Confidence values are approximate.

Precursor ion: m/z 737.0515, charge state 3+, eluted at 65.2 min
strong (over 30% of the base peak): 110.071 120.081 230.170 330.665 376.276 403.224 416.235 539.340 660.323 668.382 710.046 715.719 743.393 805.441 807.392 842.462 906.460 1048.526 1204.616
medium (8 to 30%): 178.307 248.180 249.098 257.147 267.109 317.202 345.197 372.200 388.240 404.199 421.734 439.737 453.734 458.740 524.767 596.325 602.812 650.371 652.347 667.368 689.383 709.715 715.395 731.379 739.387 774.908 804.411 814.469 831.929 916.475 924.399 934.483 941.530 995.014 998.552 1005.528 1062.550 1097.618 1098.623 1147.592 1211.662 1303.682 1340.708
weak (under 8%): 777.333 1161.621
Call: [TMT6plex]-DAPM[Oxidation]FVVGVNEHEYK[TMT6plex]
ID confidence: 99%
Modified residues: a TMT 6/10/11-plex tag on the N-terminus, oxidation on M4 and a TMT 6/10/11-plex tag on K15
Theoretical neutral mass: 2208.1291 Da
Bonds covered: 13 of 14
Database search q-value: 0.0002
Labelled peaks:
110.071 → Imm-H
120.081 → Imm-F
230.170 → tag ion
249.098 → internal EH-H2O
267.109 → internal EH
317.202 → a1
345.197 → b1
376.276 → y1
388.240 → a2
403.224 → y4++
416.235 → b2
458.740 → y5-H2O++
524.767 → y6++
539.340 → y2
596.325 → b4-CH4SO
602.812 → y8++
650.371 → y3-H2O
652.347 → y9++
660.323 → b4
668.382 → y3
715.719 → parent-CH4SO+++
731.379 → parent-NH3+++
743.393 → b5-CH4SO
805.441 → y4
807.392 → b5
842.462 → b6-CH4SO
906.460 → b6
916.475 → y5-H2O
934.483 → y5
941.530 → b7-CH4SO
998.552 → b8-CH4SO
1005.528 → b7
1048.526 → y6
1062.550 → b8
1097.618 → b9-CH4SO
1098.623 → b9-CH4SO isotope
1147.592 → y7
1161.621 → b9
1204.616 → y8
1211.662 → b10-CH4SO
1303.682 → y9
1340.708 → b11-CH4SO

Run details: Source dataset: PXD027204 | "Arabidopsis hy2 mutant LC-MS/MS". Sample source (organism): Arabidopsis thaliana. Conditions of this sample: strain: Col-4; material: seedlings; genotype: wild type; medium: half-strength Murashige and Skoog, 1% sucrose, agar; fraction: 5. Digestion: trypsin. The spectra come from Orbitrap Fusion Lumos, and fragmentation was by HCD.